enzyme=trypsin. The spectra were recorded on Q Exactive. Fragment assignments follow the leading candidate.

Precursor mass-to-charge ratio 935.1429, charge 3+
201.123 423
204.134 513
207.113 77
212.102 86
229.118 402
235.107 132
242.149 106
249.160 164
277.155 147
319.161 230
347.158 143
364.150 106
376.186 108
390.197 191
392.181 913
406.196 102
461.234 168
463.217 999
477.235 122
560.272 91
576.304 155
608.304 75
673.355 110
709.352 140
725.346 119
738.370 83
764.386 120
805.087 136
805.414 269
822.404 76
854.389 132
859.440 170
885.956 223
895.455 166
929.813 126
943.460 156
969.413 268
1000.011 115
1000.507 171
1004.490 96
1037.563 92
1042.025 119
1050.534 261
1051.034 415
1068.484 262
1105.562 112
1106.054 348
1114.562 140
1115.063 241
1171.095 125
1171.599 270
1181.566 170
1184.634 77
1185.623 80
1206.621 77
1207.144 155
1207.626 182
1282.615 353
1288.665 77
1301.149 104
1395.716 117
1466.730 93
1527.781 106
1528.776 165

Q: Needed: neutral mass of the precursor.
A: Using (m/z − 1.00728) × 3, the mass is 2802.407 Da.

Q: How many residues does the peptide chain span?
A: Length: 26 residues.

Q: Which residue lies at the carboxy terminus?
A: It is lysine (K).

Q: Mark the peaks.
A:
204.134,y(2)
319.161,y(3)
390.197,y(4)
461.234,y(5)
608.304,y(6)
709.352,y(7)
895.455,y(9)
1037.563,y(10)
1184.634,y(11)
1527.781,y(15)
764.386,y(15)++
885.956,y(17)++
943.460,y(18)++
1000.011,y(19)++
1050.534,y(20)++
1114.562,y(21)++
1171.095,y(22)++
1206.621,y(23)++
229.118,b(2)
392.181,b(3)
463.217,b(4)
576.304,b(5)
805.414,b(7)
1207.626,b(22)++
1042.025,y(20)-NH3++
1105.562,y(21)-H2O++
1106.054,y(21)-NH3++
201.123,a(2)
207.113,int YA-CO
235.107,int YA
242.149,int IQ
249.160,int LY-CO
277.155,int LY
1000.507,y(19)++ M+1
1051.034,y(20)++ M+1
1115.063,y(21)++ M+1
1171.599,y(22)++ M+1
1528.776,y(15) M+1

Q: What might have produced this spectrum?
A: DLYAIQTLDKDGNATFK[+14.0157]SVTFAADGK (0.90)